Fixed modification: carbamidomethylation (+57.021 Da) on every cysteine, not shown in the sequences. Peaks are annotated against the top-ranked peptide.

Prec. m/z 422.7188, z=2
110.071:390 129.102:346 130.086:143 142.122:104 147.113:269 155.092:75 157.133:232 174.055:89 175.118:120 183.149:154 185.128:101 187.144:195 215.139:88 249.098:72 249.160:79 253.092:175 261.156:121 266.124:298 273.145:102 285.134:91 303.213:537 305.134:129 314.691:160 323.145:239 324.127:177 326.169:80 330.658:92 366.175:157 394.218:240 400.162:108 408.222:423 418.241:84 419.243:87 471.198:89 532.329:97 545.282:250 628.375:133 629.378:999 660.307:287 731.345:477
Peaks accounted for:
y1: 147.113
y3: 261.156
y4: 408.222
y5: 545.282
y5^2+: 273.145
y6: 660.307
y6^2+: 330.658
y7: 731.345
y7^2+: 366.175
b2: 185.128
y1-H2O: 129.102
y1-NH3: 130.086
a2: 157.133
internal ADH: 324.127
internal DHF: 400.162
internal ADHF: 471.198
imm. H: 110.071
Proposed peptides:
#1 LADHFGGK - 0.99
Modified residues: none; Elemental formula: C38H57N11O11; Monoisotopic mass: 843.4239 Da; Mass error: -1.0 ppm; Share of listed intensity explained: 47%; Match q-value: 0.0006; Measured neutral mass: 843.423 Da

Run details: Deep-scale proteomes of cell line models used in SARS-CoV-2 research (Calu-3, Caco-2, ACE2-transfected A549, Vero E6) and proteome changes upon viral infection of Vero E6 cells, reanalysed here. The protein sample was treated with trypsin for digestion. Tandem mass spectra were obtained on Orbitrap Fusion Lumos.